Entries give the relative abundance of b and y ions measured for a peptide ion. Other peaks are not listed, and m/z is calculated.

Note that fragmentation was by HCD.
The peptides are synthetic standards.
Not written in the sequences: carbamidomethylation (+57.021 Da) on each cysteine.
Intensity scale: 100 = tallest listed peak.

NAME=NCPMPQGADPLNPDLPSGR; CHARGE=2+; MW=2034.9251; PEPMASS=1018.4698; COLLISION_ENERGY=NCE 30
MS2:
175.1190/3 = y1
275.0808/39 = b2
372.1336/28 = b3
416.2252/55 = y4
503.1741/12 = b4
529.3093/54 = y5
741.3890/55 = y7
767.3864/74 = y15^2
855.4319/14 = y8
881.4330/25 = y17^2
1065.5687/100 = y10
1180.5957/23 = y11
1308.6543/24 = y13
1533.7656/57 = y15
$$$$

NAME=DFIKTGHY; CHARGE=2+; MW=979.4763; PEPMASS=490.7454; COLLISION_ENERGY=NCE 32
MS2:
182.0812/27 = y1
263.1026/91 = b2
303.1557/8 = y5^2
319.1401/42 = y2
359.6978/25 = y6^2
376.1616/25 = y3
400.2085/17 = b7^2
433.2320/24 = y7^2
477.2092/63 = y4
504.2816/1 = b4
605.3042/100 = y5
662.3508/5 = b6
718.3882/52 = y6
799.4097/8 = b7
865.4567/1 = y7
$$$$

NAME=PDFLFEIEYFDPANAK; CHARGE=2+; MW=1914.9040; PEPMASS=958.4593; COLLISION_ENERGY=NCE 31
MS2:
147.1128/6 = y1
213.0870/43 = b2
218.1499/5 = y2
332.1928/10 = y3
360.1554/83 = b3
403.2299/3 = y4
473.2395/24 = b4
500.2827/100 = y5
615.3097/14 = y6
620.3079/14 = b5
749.3505/23 = b6
762.3781/8 = y7
862.4345/8 = b7
925.4414/16 = y8
991.4771/5 = b8
1054.4840/22 = y9
1154.5404/2 = b9
1167.5681/15 = y10
1296.6107/13 = y11
1443.6791/16 = y12
1556.7632/3 = y13
$$$$

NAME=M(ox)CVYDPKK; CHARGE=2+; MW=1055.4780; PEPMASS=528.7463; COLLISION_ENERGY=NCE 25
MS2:
147.1128/22 = y1
308.0733/27 = b2
372.2605/100 = y3
407.1418/35 = b3
487.2875/6 = y4
650.3508/43 = y5
685.2320/62 = b5
749.4192/32 = y6
909.4499/9 = y7
$$$$

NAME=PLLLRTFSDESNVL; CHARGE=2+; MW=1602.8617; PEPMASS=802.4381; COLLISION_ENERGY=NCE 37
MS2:
132.1019/8 = y1
211.1441/100 = b2
231.1703/19 = y2
324.2282/36 = b3
437.3122/4 = b4
464.7844/3 = b8^2
522.2979/47 = b9^2
586.8192/28 = b10^2
593.4133/16 = b5
630.3351/9 = b11^2
687.3566/5 = b12^2
694.4610/10 = b6
736.8908/3 = b13^2
841.5294/22 = b7
928.5615/15 = b8
1043.5884/92 = b9
1167.5641/4 = y10
1172.6310/40 = b10
1259.6631/42 = b11
1280.6481/4 = y11
1373.7059/60 = b12
$$$$

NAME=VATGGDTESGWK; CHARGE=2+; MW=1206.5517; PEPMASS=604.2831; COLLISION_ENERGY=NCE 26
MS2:
147.1128/13 = y1
171.1128/50 = b2
272.1605/14 = b3
329.1819/2 = b4
333.1921/2 = y2
386.2034/2 = b5
390.2136/7 = y3
468.7065/2 = y9^2
477.2456/15 = y4
501.2303/5 = b6
519.2303/71 = y10^2
554.7489/7 = y11^2
606.2882/6 = y5
707.3359/16 = y6
822.3629/10 = y7
879.3843/39 = y8
936.4058/68 = y9
1037.4534/100 = y10
1108.4906/21 = y11
$$$$

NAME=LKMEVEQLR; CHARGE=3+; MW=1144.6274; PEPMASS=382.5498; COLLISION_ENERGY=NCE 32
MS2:
175.1190/79 = y1
242.1863/21 = b2
251.6383/2 = b4^2
288.2030/50 = y2
373.2268/12 = b3
387.2112/2 = y6^2
416.2616/100 = y3
486.2652/14 = b8^2
502.2694/18 = b4
516.7789/6 = y8^2
545.3042/81 = y4
601.3378/6 = b5
644.3726/15 = y5
730.3804/2 = b6
773.4152/17 = y6
904.4557/17 = y7
$$$$

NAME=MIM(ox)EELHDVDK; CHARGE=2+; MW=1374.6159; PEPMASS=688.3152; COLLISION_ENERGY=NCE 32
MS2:
147.1128/54 = y1
245.1318/80 = b2
262.1397/60 = y2
361.2082/41 = y3
392.1672/45 = b3
476.2351/54 = y4
508.2148/6 = b8^2
521.2098/9 = b4
557.7490/7 = b9^2
566.2530/100 = y9^2
613.2940/85 = y5
622.7950/49 = y10^2
650.2524/15 = b5
726.3781/61 = y6
855.4207/43 = y7
900.3954/5 = b7
984.4633/88 = y8
1015.4223/17 = b8
1114.4907/15 = b9
1131.4987/94 = y9
1229.5177/10 = b10
1244.5828/10 = y10
$$$$

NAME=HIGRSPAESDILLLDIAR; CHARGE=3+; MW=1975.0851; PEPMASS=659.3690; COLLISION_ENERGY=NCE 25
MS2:
175.1190/5 = y1
246.1561/3 = y2
251.1503/19 = b2
350.7213/3 = y6^2
359.2401/13 = y3
360.2010/3 = b7^2
407.2633/3 = y7^2
424.7223/15 = b8^2
463.8053/2 = y8^2
468.2383/9 = b9^2
474.2671/26 = y4
525.7518/96 = b10^2
582.2938/100 = b11^2
587.3511/57 = y5
638.8359/95 = b12^2
695.3779/53 = b13^2
700.4352/70 = y6
719.3947/2 = b7
751.9199/16 = b14^2
809.4334/20 = b15^2
813.5193/55 = y7
848.4373/6 = b8
863.4783/87 = y16^2
865.9754/3 = b16^2
901.4940/3 = b17^2
920.0204/34 = y17^2
926.6033/15 = y8
1041.6302/5 = y9
1050.4963/13 = b10
1128.6624/3 = y10
1163.5803/11 = b11
1257.7048/2 = y11
1276.6644/4 = b12
1425.7948/1 = y13
$$$$

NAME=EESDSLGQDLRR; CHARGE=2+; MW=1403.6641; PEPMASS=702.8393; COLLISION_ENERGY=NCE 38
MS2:
175.1190/51 = y1
259.0925/14 = b2
346.1245/2 = b3
372.7092/9 = y6^2
429.2512/7 = y7^2
444.3041/22 = y3
461.1514/2 = b4
472.7672/100 = y8^2
530.2807/6 = y9^2
548.1835/4 = b5
559.3311/4 = y4
573.7968/25 = y10^2
638.3180/13 = y11^2
744.4111/7 = y6
944.5272/3 = y8
1146.5862/1 = y10
1230.5597/6 = b11
$$$$

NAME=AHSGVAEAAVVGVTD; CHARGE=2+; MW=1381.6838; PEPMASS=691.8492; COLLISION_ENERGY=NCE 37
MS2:
134.0448/31 = y1
209.1033/11 = b2
235.0925/73 = y2
362.1747/14 = b8^2
397.6932/17 = b9^2
452.2252/17 = b5
523.2623/20 = b6
652.3049/23 = b7
723.3420/48 = b8
794.3792/100 = b9
893.4476/46 = b10
1049.5375/25 = b12
$$$$

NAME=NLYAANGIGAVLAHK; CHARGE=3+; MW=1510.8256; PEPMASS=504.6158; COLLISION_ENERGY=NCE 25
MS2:
147.1128/2 = y1
228.1343/23 = b2
284.1717/3 = y2
284.1843/1 = y5^2
319.7029/1 = y6^2
348.2136/5 = y7^2
355.2088/4 = y3
391.1976/10 = b3
404.7556/1 = y8^2
433.2664/2 = y9^2
462.2347/2 = b4
468.2929/6 = y4
490.2878/7 = y10^2
525.8063/19 = y11^2
533.2719/1 = b5
561.3250/39 = y12^2
567.3613/5 = y5
638.3984/4 = y6
642.8566/100 = y13^2
647.3148/1 = b6
695.4199/38 = y7
699.3986/2 = y14^2
704.3362/4 = b7
808.5040/4 = y8
817.4203/1 = b8
865.5254/6 = y9
874.4418/1 = b9
945.4789/1 = b10
979.5684/4 = y10
1050.6055/3 = y11
1121.6426/1 = y12
$$$$

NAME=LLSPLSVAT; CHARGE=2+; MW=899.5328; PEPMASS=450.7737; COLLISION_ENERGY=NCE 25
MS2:
120.0655/100 = y1
191.1026/57 = y2
227.1754/70 = b2
314.2074/22 = b3
524.3442/7 = b5
587.3399/10 = y6
611.3763/25 = b6
674.3719/19 = y7
710.4447/29 = b7
781.4818/12 = b8
$$$$